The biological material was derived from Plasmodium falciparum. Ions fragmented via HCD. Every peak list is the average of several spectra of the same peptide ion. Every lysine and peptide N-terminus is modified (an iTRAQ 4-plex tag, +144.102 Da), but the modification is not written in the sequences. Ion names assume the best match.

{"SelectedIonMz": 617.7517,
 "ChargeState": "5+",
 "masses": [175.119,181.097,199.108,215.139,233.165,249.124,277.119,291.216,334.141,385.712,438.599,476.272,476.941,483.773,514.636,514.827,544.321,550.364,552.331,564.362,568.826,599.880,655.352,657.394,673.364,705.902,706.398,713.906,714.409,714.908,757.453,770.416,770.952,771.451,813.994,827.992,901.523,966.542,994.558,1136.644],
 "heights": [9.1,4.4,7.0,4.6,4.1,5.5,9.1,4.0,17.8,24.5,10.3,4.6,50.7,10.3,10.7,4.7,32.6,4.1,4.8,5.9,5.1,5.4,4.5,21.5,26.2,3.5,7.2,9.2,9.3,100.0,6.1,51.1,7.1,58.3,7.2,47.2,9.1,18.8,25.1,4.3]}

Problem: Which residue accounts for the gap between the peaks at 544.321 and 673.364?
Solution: Peak-to-peak difference 129.043; matches glutamate (E), residue mass 129.043.

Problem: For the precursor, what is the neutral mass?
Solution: Neutral mass: 3083.722 Da; formula: (m/z − 1.00728) × 5.

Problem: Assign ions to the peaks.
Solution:
175.119: y1
544.321: y5
673.364: y6
770.416: y7
385.712: y7++
514.827: b6++
564.362: b7++
599.880: b8++
657.394: b9++
438.599: b9+++
714.908: b10++
476.941: b10+++
771.451: b11++
514.636: b11+++
827.992: b12++
552.331: b12+++
901.523: b13++
994.558: b15++
655.352: y6-H2O
966.542: y9-H2O
483.773: y9-H2O++
1136.644: y11-H2O
568.826: y11-H2O++
705.902: b10-H2O++
706.398: b10-NH3++
181.097: int TP-H2O
199.108: int TP
215.139: int LT
249.124: int FE-CO
277.119: int FE
334.141: int FEG

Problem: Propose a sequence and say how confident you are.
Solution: LRDINKVADDLLFEGLLTPEGAQIR
P(correct): 99%
Alternatives: n/a

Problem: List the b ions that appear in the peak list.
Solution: b6, b7, b8, b9, b10, b11, b12, b13 and b15.

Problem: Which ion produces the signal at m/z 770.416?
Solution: The signal at m/z 770.416 corresponds to y7, namely the last 7 residues (PEGAQIR), charge 1+.

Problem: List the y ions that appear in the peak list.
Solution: y1, y5, y6 and y7.